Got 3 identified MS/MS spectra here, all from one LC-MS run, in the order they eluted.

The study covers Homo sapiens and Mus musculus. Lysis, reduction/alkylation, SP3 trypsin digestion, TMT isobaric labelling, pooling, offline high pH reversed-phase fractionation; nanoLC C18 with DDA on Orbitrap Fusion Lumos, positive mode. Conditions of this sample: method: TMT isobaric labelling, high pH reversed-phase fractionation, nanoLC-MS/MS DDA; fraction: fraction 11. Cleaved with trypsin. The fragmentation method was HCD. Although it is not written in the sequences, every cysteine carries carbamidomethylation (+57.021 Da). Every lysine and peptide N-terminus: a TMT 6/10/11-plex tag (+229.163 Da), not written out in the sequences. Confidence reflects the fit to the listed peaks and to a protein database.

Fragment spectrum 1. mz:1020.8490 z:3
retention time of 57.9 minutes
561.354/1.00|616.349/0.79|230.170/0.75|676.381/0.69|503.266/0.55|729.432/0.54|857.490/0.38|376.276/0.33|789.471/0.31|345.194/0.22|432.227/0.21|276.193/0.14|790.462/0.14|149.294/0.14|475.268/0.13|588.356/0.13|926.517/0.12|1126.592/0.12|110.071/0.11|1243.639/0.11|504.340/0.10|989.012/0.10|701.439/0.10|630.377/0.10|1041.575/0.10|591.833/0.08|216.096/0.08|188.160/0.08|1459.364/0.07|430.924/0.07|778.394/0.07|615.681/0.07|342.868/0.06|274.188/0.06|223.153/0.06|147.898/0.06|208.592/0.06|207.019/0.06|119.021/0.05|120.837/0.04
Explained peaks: 376.276 (y1) | 561.354 (y3) | 676.381 (y4) | 789.471 (y5) | 926.517 (y6) | 345.194 (b1) | 432.227 (b2) | 503.266 (b3) | 616.349 (b4) | 729.432 (b5) | 857.490 (b6) | 1126.592 (b9-64) | 475.268 (a3) | 588.356 (a4) | 701.439 (a5) | 216.096 (internal QS) | 110.071 (imm(H)) | 230.170 (intact tag)
Ranking:
1. DSALIQM[Oxidation]ADGNQSQLAMNHLN[Deamidated]GQK with an M+1 precursor, very likely, 90%
Formula: C121[13C]8H213N35[15N]2O44S2
Theoretical neutral mass: 3058.5218 Da
Residues the ladder does not order: M7-N18, G22-Q23

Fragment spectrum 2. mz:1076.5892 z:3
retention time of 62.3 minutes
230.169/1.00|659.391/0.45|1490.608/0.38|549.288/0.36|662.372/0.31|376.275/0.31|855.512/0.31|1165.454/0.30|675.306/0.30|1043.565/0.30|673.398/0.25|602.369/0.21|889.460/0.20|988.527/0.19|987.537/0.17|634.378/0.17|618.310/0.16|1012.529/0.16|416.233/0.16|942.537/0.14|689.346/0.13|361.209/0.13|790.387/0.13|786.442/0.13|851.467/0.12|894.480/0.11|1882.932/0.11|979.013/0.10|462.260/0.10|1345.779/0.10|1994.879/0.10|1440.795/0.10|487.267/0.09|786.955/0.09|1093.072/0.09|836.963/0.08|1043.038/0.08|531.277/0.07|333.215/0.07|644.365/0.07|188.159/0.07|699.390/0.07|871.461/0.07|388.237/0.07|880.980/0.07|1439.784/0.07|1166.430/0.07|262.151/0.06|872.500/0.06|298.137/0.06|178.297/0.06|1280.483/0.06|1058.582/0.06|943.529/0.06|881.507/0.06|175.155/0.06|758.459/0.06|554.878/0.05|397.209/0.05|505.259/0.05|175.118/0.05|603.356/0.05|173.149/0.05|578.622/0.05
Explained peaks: 376.275 (y1) | 602.369 (y3) | 659.391 (y4) | 758.459 (y5) | 855.512 (y6) | 942.537 (y7) | 1439.784 (y12) | 416.233 (b2) | 487.267 (b3) | 618.310 (b4) | 689.346 (b5) | 790.387 (b6) | 889.460 (b7) | 988.527 (b8) | 1345.779 (b9) | 673.398 (b9^2+) | 786.442 (b11^2+) | 894.480 (b13^2+) | 1043.038 (b16^2+) | 871.461 (b7-18) | 388.237 (a2) | 298.137 (internal PAE) | 397.209 (internal PAEV) | 230.169 (intact tag) | 1440.795 (y12 M+1)
Ranking:
1. GEAMATVVKPEESPAEVTSPVGPEK with an M+1 precursor, near certain, 99%
Formula: C133[13C]12H239N30[15N]3O46S
Theoretical neutral mass: 3225.7411 Da
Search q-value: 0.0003
Taxon: Mus musculus
Residues the ladder does not order: G1-E2, P10-E11, E12-S13, P14-E16, V17-T18, P23-E24

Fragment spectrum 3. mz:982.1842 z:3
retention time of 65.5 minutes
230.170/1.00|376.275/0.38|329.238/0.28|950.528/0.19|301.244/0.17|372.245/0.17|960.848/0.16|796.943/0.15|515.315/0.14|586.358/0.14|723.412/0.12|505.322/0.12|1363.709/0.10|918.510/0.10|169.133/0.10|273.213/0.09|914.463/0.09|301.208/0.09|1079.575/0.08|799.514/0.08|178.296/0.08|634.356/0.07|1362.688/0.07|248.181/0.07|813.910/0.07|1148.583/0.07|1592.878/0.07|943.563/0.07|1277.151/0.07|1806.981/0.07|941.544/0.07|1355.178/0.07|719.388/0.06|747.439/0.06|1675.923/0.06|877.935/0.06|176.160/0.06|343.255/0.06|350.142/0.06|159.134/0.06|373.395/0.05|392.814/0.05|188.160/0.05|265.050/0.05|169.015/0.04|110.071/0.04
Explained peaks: 376.275 (y1) | 505.322 (y2) | 634.356 (y3) | 747.439 (y4) | 943.563 (y6) | 329.238 (b1) | 515.315 (b2) | 586.358 (b3) | 723.412 (b4) | 877.935 (b12^2+) | 301.244 (a1) | 110.071 (imm(H)) | 230.170 (intact tag)
Ranking:
1. VWAHYEERPVEEVM[Oxidation]PVLEEK with an M+1 precursor, near certain, 98%
Formula: C128[13C]8H209N29[15N]2O39S
Theoretical neutral mass: 2942.5254 Da
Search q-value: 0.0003
Taxon: Mus musculus
Residues the ladder does not order: Y5-E12, V13-M14, P15-V16